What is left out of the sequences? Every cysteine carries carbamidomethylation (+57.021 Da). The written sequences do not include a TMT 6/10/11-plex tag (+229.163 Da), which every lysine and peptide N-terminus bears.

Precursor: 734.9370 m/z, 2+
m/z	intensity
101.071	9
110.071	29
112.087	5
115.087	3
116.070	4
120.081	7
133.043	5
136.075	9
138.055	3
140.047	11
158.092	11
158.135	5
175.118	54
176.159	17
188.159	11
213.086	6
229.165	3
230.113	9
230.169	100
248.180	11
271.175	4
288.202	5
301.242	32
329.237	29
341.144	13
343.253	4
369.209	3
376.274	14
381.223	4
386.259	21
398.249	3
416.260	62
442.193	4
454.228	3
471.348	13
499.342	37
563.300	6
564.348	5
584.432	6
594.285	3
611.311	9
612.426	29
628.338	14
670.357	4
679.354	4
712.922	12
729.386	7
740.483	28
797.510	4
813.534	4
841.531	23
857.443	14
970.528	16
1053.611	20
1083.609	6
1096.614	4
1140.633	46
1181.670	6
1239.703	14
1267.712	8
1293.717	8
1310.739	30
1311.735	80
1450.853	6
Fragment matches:
101.07  Q immonium
112.09  R-NH3 immonium
158.09  y1-NH3
175.12  y1
213.09  internal PD
230.11  internal QT
230.17  whole tag
271.18  y2-NH3
288.20  y2
301.24  a1
329.24  b1
341.14  internal PDQ
386.26  b2
398.25  y3-H2O
416.26  y3
442.19  internal QTPD
454.23  internal PDQL
471.35  a3
499.34  b3
584.43  a4
611.31  y5-NH3
612.43  b4
628.34  y5
729.39  y6
740.48  b5
813.53  a6
841.53  b6
857.44  y7
970.53  y8
1053.61  b8
1083.61  y9
1140.63  y10
1181.67  b9
Sequences that fit:
* VGLIQTPDQLR, 99%
Modified residues: only the fixed ones | Precursor mass error: -1.2 ppm | Bonds covered: 9 of 10 | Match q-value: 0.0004 | Neutral mass: 1467.859 Da

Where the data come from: The sample originates from Nematostella vectensis. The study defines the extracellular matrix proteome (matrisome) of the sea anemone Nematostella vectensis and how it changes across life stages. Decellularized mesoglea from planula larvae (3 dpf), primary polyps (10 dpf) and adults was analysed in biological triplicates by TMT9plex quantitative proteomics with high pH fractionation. Conditions of this sample: material: decellularized mesoglea (extracellular matrix). The enzyme used for digestion was trypsin. Mass spectrometer: Q Exactive.